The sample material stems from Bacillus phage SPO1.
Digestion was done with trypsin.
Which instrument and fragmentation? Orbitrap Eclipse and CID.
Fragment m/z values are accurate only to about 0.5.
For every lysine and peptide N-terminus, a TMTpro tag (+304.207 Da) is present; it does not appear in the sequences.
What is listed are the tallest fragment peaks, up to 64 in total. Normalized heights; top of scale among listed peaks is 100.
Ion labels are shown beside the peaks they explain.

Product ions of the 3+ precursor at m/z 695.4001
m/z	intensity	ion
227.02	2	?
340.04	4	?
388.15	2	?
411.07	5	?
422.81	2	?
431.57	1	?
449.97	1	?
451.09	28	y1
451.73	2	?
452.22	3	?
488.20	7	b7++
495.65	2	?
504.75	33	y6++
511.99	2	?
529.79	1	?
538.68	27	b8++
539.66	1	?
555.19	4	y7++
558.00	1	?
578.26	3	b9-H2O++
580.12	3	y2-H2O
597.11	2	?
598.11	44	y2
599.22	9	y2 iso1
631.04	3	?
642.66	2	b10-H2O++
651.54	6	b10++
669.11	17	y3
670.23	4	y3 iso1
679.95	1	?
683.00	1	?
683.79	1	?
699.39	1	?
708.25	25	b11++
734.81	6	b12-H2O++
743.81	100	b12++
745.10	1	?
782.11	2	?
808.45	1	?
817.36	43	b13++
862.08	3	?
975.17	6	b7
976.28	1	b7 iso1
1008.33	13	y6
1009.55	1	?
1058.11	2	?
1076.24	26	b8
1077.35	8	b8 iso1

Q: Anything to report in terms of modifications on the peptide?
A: Nope.

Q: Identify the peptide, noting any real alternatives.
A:
  GVANSELTPELAFK | 0.99

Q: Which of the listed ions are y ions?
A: y1, y2, y3, y6 and y7.

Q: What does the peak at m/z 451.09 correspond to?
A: For m/z 451.09, the assignment is y1: the last residue (K), charge 1+.

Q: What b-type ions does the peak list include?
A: b7, b8, b10, b11, b12 and b13.

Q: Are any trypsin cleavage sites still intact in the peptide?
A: Zero.